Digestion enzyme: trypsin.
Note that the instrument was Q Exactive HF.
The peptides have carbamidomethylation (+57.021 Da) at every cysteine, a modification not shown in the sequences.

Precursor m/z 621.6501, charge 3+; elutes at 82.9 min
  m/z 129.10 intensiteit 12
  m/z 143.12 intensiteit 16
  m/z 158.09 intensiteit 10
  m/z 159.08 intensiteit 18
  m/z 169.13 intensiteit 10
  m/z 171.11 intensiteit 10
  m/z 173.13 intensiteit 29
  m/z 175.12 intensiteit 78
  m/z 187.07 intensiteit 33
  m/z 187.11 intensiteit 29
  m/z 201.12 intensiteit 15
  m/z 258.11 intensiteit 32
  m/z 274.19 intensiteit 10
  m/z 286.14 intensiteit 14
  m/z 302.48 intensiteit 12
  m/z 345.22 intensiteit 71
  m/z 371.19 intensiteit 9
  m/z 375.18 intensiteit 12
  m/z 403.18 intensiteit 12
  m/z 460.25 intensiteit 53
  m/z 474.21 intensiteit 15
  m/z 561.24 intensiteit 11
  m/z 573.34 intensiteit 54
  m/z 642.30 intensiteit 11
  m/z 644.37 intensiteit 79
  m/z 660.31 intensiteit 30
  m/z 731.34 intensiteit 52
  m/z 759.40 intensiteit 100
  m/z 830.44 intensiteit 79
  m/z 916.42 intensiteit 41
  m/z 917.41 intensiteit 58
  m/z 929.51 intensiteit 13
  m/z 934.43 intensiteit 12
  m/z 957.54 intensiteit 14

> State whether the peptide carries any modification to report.
Negative.

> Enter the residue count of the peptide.
Residue count: 19.

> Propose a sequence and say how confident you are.
QPGHASVAADVADALDAVR [99%]

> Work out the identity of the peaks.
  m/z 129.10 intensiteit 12 ?
  m/z 143.12 intensiteit 16 int(VA-CO)
  m/z 158.09 intensiteit 10 y1-NH3
  m/z 159.08 intensiteit 18 int(AS)
  m/z 169.13 intensiteit 10 ?
  m/z 171.11 intensiteit 10 int(VA)
  m/z 173.13 intensiteit 29 ?
  m/z 175.12 intensiteit 78 y1
  m/z 187.07 intensiteit 33 int(AD)
  m/z 187.11 intensiteit 29 int(SV)
  m/z 201.12 intensiteit 15 ?
  m/z 258.11 intensiteit 32 int(AAD)
  m/z 274.19 intensiteit 10 y2
  m/z 286.14 intensiteit 14 int(ADV)
  m/z 302.48 intensiteit 12 ?
  m/z 345.22 intensiteit 71 y3
  m/z 371.19 intensiteit 9 y7-H2O²⁺
  m/z 375.18 intensiteit 12 ?
  m/z 403.18 intensiteit 12 b4-NH3
  m/z 460.25 intensiteit 53 y4
  m/z 474.21 intensiteit 15 b5-NH3
  m/z 561.24 intensiteit 11 b6-NH3
  m/z 573.34 intensiteit 54 y5
  m/z 642.30 intensiteit 11 ?
  m/z 644.37 intensiteit 79 y6
  m/z 660.31 intensiteit 30 b7-NH3
  m/z 731.34 intensiteit 52 b8-NH3
  m/z 759.40 intensiteit 100 y7
  m/z 830.44 intensiteit 79 y8
  m/z 916.42 intensiteit 41 b10-H2O
  m/z 917.41 intensiteit 58 b10-NH3
  m/z 929.51 intensiteit 13 y9
  m/z 934.43 intensiteit 12 b10
  m/z 957.54 intensiteit 14 ?

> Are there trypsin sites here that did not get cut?
None were missed.

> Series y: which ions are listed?
y1, y2, y3, y4, y5, y6, y7, y8 and y9.

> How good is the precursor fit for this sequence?
By calculation the m/z is 621.6500, which means an error of +0.1 ppm.

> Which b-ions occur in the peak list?
b10.